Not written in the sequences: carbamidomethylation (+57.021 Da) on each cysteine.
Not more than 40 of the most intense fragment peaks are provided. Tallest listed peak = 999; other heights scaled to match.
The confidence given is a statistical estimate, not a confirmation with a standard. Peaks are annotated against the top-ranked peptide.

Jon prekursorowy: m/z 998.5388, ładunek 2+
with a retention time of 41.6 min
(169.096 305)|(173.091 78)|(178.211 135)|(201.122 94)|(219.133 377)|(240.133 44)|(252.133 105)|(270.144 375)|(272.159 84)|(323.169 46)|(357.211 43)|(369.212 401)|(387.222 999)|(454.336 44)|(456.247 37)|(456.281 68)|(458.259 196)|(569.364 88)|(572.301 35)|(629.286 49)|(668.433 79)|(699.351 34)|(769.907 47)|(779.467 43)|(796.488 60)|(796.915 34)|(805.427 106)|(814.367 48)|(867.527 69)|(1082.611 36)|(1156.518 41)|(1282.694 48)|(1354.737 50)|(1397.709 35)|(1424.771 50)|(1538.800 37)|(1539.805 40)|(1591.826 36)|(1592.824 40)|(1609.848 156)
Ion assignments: 219.133 y2 +TV, 387.222 y4 +PA, 458.259 y5 +A, 572.301 y6 +N, 454.336 b4, 569.364 b5 +D, 668.433 b6 +V, 796.488 b7 +Q, 867.527 b8 +A, 1082.611 b10 +NT, 1282.694 b12 +AE, 1424.771 b14 +AA, 1538.800 b15 +N, 769.907 b15^2, 1609.848 b16 +A, 805.427 b16^2, 201.122 y2-18, 272.159 y3-18, 369.212 y4-18, 779.467 b7-17, 1591.826 b16-18, 1592.824 b16-17, 796.915 b16-17^2, 169.096 internal AP, 173.091 internal TA, 240.133 internal APA, 252.133 internal PAT-18, 270.144 internal PAT, 357.211 internal KLD, 456.247 internal LDVQ, 456.281 internal KLDV, 1539.805 b15 isotope
Peptide call: VLKLDVQANTAEAANAPATV
How sure: very high, 99%
Elemental formula: C86H146N24O30
Theoretical neutral mass: 1995.0637 Da
Error: -0.3 ppm
Matched intensity: 91%
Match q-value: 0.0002

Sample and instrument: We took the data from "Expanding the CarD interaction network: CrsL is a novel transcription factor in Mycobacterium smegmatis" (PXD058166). The sample was prepared from Mycolicibacterium smegmatis. The proteins were cleaved with trypsin. The instrument was Orbitrap Fusion Lumos, and the fragmentation method was HCD.